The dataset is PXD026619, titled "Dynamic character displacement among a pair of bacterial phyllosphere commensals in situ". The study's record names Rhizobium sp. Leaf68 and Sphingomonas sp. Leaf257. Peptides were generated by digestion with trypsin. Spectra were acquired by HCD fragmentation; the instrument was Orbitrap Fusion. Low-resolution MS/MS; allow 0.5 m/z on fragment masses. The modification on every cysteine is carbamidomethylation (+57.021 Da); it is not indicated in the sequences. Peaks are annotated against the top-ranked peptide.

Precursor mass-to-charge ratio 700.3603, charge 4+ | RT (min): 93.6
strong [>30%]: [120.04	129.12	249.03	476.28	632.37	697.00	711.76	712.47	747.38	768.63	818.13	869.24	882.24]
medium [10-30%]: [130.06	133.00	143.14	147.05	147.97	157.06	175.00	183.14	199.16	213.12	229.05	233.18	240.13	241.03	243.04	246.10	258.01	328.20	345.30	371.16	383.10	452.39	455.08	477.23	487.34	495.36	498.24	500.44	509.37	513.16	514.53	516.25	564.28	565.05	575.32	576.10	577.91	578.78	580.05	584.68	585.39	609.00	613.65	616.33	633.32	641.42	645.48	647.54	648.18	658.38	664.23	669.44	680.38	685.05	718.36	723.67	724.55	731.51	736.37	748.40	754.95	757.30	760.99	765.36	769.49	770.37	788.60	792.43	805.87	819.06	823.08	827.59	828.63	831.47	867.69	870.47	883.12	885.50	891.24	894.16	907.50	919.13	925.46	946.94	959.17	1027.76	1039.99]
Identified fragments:
- 246.10: y2
- 345.30: y3
- 476.28: y4
- 575.32: y5
- 632.37: y6
- 747.38: y7
- 907.50: y8
- 371.16: b3
- 647.54: b11++
- 768.63: b13++
- 882.24: b15++
- 328.20: y3-NH3
- 711.76: b12++ or y18+++
- 818.13: b14++ or y14++
- 477.23: y4 13C
- 633.32: y6 13C
- 748.40: y7 13C
Peptide call: IEKPQAIDRLEEIVEQCDGVMVAR
Chance of being right: 99%
Elemental formula: C118H200N34O40S2; Theoretical neutral mass: 2797.4102 Da; Mass error: +0.7 ppm; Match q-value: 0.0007; Stretches of unproven order: I1-K3, P4-E11, E12-I13, V14-E15, A23-R24